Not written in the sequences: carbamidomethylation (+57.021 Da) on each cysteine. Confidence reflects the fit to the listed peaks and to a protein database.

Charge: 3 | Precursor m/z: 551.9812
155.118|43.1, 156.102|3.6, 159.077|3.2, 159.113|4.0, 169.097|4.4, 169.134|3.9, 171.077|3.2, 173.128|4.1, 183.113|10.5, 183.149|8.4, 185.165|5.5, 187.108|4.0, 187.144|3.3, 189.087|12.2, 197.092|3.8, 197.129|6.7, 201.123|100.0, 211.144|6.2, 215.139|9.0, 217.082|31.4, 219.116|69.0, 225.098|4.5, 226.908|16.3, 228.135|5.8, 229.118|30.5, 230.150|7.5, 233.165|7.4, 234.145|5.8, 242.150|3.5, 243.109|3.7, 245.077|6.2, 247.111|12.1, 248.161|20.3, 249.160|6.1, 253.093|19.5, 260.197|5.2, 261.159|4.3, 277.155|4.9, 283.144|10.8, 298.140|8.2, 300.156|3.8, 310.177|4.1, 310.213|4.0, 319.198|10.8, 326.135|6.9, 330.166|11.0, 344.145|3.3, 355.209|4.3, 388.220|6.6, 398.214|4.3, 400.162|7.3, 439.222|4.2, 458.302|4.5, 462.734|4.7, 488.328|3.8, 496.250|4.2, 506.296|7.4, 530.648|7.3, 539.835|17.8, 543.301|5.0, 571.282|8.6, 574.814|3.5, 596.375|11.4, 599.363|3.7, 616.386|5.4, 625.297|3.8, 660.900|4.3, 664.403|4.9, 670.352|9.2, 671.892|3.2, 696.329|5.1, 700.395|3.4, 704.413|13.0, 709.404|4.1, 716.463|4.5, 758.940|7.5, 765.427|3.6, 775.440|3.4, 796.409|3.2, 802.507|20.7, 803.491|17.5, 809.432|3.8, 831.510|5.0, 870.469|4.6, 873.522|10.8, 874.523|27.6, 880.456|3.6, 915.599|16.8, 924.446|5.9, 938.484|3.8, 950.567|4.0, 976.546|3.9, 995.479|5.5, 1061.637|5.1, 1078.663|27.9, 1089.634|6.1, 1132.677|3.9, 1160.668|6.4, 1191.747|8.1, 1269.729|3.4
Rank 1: M(+15.99)VSEIYLTRLLATK (99%)
Mods: oxidation on M1 | Chemical formula: C74H128N18O22S | Calculated mass: 1652.9171 Da | Matched intensity: 27% | Bonds covered: 7 of 13 | Measured neutral mass: 1652.922 Da
Peak assignments:
mz,ion
248.161,y2
319.198,y3
915.599,y8
458.302,y8 2+
1078.663,y9
539.835,y9 2+
1191.747,y10
596.375,y10 2+
660.900,y11 2+
704.413,y12 2+
247.111,b2
230.150,y2-H2O
1061.637,y9-NH3
183.113,b2-CH4SO
219.116,a2
530.648,parent-CH4SO 3+
330.166,SEI internal

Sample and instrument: Protease for the digest: trypsin. Instrument = Orbitrap Exploris 480; fragmentation = HCD.